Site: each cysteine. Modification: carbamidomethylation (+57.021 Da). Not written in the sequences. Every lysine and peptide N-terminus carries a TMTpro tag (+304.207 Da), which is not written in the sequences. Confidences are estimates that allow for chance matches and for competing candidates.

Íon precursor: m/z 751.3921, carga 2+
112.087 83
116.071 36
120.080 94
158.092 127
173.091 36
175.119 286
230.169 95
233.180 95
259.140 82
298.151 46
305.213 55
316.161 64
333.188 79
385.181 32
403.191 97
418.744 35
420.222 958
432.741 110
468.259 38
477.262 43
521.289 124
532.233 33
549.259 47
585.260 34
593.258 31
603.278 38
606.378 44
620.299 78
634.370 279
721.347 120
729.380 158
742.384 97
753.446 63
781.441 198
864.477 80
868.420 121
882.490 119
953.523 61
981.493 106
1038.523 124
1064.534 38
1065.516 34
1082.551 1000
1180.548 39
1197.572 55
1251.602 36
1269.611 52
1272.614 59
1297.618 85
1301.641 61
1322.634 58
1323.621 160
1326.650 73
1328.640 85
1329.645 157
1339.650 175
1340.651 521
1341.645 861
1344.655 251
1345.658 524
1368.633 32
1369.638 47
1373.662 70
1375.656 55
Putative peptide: DTLFTAESGTR
Confidence: 99%
Close rivals: none
Calculated monoisotopic mass: 1500.7745 Da
Mass error: -3.2 ppm
Matched intensity: 41%
Bonds covered: 8 of 10
Residues the ladder does not order: D1-T2, G9-T10
Annotated peaks: 175.12: y1; 333.19: y3; 420.22: y4; 549.26: y5; 620.30: y6; 721.35: y7; 868.42: y8; 981.49: y9; 521.29: b2; 634.37: b3; 781.44: b4; 882.49: b5; 953.52: b6; 158.09: y1-17; 259.14: y2-17; 316.16: y3-17; 403.19: y4-17; 532.23: y5-17; 603.28: y6-17; 1064.53: y10-18; 1065.52: y10-17; 864.48: b5-18; 606.38: a3; 753.45: a4; 742.38: p-18^2+; 173.09: TA internal; 112.09: imm. R-17; 120.08: imm. F; 305.21: cleaved tag

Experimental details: The sample was prepared from Homo sapiens. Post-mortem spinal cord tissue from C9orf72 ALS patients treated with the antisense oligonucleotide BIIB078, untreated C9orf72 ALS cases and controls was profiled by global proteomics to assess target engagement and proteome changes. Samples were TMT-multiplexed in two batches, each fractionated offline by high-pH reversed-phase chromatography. Enzyme used for proteolysis: trypsin. Instrument used: Orbitrap Astral. Fragmentation used: HCD.